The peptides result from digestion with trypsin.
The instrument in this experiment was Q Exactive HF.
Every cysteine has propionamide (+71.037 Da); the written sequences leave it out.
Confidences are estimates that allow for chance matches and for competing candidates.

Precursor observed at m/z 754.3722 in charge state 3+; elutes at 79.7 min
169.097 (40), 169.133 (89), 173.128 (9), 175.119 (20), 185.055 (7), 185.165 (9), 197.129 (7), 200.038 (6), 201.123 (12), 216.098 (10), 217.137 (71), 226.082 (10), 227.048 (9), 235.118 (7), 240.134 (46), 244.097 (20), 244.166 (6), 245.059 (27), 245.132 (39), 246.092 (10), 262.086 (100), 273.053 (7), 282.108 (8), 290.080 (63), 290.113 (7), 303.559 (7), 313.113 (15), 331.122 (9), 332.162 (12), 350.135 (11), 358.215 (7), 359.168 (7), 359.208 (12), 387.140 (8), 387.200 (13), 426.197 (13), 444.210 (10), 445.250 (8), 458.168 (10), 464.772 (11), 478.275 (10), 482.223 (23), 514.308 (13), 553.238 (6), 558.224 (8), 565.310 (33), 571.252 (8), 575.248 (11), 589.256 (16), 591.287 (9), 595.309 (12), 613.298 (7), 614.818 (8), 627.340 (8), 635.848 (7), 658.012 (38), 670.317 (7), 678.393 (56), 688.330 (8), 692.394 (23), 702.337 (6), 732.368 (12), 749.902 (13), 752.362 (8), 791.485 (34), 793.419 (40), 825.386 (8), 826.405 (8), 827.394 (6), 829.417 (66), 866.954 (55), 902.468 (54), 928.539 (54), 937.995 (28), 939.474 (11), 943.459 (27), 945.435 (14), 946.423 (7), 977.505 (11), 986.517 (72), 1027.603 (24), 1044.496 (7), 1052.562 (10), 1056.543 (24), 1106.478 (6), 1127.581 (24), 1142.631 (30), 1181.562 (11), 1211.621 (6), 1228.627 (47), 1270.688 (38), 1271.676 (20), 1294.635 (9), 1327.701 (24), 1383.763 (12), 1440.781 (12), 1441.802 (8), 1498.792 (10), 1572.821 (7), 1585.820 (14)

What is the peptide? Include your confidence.
DCPAAFSDIQDVHILSGFVR (prob. 0.99)

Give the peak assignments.
175.119 → y1
478.275 → y4
565.310 → y5
678.393 → y6
791.485 → y7
928.539 → y8
464.772 → y8++
1027.603 → y9
514.308 → y9++
1142.631 → y10
1270.688 → y11
635.848 → y11++
1383.763 → y12
692.394 → y12++
1498.792 → y13
749.902 → y13++
1585.820 → y14
793.419 → y14++
866.954 → y15++
902.468 → y16++
937.995 → y17++
986.517 → y18++
658.012 → y18+++
290.080 → b2
458.168 → b4
627.340 → y11-NH3++
977.505 → y18-H2O++
262.086 → a2
169.097 → int. PA
173.128 → int. LS-CO
201.123 → int. LS
240.134 → int. PAA
350.135 → int. FSD
387.200 → int. PAAF
444.210 → int. SDIQ
Looks chimeric with: LMNESLMLVTALNPHIGYDK/3 at m/z 753.72, with b2 245.132, y4 482.223, b5 575.248, y5 595.309, b6 688.330, y6 732.368, y7 829.417, y8 943.459, y9 1056.543, y10 1127.581, y11 1228.627, y12 1327.701, y13 1440.781